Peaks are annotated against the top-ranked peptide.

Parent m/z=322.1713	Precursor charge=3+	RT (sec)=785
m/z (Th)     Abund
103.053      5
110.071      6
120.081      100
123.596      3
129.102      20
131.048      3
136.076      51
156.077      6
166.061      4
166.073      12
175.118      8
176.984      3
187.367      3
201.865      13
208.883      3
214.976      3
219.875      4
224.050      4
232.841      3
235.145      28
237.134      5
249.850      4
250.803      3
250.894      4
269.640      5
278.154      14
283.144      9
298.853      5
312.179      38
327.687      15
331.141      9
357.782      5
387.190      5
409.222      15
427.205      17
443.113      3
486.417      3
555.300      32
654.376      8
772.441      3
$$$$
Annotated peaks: 175.118: y1 | 312.179: y2 | 427.205: y3 | 555.300: y4 | 278.154: y4++ | 654.376: y5 | 327.687: y5++ | 409.222: y6++ | 269.640: y4-NH3++ | 387.190: b6-NH3++ | 283.144: a2 | 110.071: immonium H | 120.081: immonium F | 136.076: immonium Y
First choice: FYVKDHR
Confidence: near certain
Modified residues: none
Calculated monoisotopic mass: 963.4926 Da
Matched intensity: 67%
Backbone bonds with an ion: 6 of 6
From protein: CDGSH iron-sulfur domain-containing protein 1 (CISD1, Q9NZ45)
Position in protein: 34-40
Taxon: Homo sapiens
Neutral mass: 963.492 Da
Order not fixed by the main ion series: none

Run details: Origin (species): Homo sapiens. The peptides come from proteins digested with trypsin. Fragmentation method: HCD.